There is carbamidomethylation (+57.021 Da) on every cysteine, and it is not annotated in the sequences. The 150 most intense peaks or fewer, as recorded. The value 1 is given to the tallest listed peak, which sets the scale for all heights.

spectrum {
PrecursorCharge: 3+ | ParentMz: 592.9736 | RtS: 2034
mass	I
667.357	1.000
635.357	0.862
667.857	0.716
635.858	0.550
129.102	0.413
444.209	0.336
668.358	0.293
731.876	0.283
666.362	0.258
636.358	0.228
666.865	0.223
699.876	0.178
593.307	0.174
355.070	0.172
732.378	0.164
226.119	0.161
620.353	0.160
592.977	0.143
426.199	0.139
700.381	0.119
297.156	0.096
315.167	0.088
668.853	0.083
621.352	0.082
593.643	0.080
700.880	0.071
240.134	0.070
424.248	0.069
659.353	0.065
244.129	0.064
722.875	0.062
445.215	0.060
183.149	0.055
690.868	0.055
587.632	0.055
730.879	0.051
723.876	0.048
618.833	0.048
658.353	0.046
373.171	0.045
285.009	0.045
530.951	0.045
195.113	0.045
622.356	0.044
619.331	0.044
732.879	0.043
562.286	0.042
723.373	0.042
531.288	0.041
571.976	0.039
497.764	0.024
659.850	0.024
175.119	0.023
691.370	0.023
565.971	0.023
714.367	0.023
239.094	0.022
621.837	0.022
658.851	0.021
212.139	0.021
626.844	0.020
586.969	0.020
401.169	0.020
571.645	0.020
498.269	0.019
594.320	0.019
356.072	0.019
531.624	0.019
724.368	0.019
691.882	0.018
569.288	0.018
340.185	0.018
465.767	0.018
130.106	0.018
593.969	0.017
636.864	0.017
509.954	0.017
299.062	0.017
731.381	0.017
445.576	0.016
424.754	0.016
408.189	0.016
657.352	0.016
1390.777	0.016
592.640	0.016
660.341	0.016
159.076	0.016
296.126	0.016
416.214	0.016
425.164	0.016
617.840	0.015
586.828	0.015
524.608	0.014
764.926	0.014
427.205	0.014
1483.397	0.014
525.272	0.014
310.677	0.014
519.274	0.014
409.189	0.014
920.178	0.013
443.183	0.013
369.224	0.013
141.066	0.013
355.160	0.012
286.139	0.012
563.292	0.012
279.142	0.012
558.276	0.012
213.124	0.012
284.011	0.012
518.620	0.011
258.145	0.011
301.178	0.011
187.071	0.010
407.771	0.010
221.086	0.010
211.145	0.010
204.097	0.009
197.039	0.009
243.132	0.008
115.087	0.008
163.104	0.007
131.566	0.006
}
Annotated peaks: 159.076 (a2); 175.119 (y1); 183.149 (int. PL-CO); 187.071 (b2); 195.113 (int. PP); 211.145 (int. PL); 240.134 (int. KE-H2O); 243.132 (int. LE); 244.129 (int. DK); 258.145 (int. KE); 297.156 (b3-H2O); 310.677 (y6++); 315.167 (b3); 340.185 (int. EPL); 355.160 (int. DKE-H2O); 369.224 (y3); 373.171 (int. DKE); 416.214 (a4); 424.248 (y8++); 426.199 (b4-H2O); 427.205 (b4-H2O M+1); 444.209 (b4); 445.215 (b4 M+1); 465.767 (y9-CH4SO++); 497.764 (y9++); 498.269 (y9++ M+1); 530.951 (y14+++); 531.288 (y14+++ M+1); 531.624 (y14+++ M+2); 562.286 (y10++); 586.828 (y11-CH4SO++); 586.969 (parent-H2O+++); 592.977 (parent+++); 593.307 (parent+++ M+1); 593.643 (parent+++ M+2); 618.833 (y11++); 619.331 (y11++ M+1); 620.353 (y6); 621.352 (y6 M+1); 622.356 (y6 M+2); 635.357 (y12-CH4SO++); 635.858 (y12-CH4SO++ M+1); 636.358 (y12-CH4SO++ M+2); 636.864 (y12-CH4SO++ M+3); 658.353 (y12-H2O++); 658.851 (y12-H2O++ M+1); 667.357 (y12++); 667.857 (y12++ M+1); 668.358 (y12++ M+2); 699.876 (y13-CH4SO++); 700.381 (y13-CH4SO++ M+1); 700.880 (y13-CH4SO++ M+2); 722.875 (y13-H2O++); 723.373 (y13-H2O++ M+1); 723.876 (y13-H2O++ M+2); 731.876 (y13++); 732.378 (y13++ M+1); 732.879 (y13++ M+2)
Rank 1: ADKEPLEM[Oxidation]ARPPGPPR 99%
Modifications: oxidation on M8
Elemental formula: C76H125N23O24S
Theoretical neutral mass: 1775.8989 Da
Explained intensity: 74%
Backbone bonds with an ion: 10 of 15
Protein match: Transcription factor Gibbin (AHDC1, Q5TGY3)
Location: 1514-1529
Taxon: Homo sapiens
Precursor neutral mass: 1775.899 Da
Stretches of unproven order: A1-D2, A9-R10, P11-G13

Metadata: Sample: Homo sapiens. Proteins were digested with trypsin. Fragmentation was done with HCD.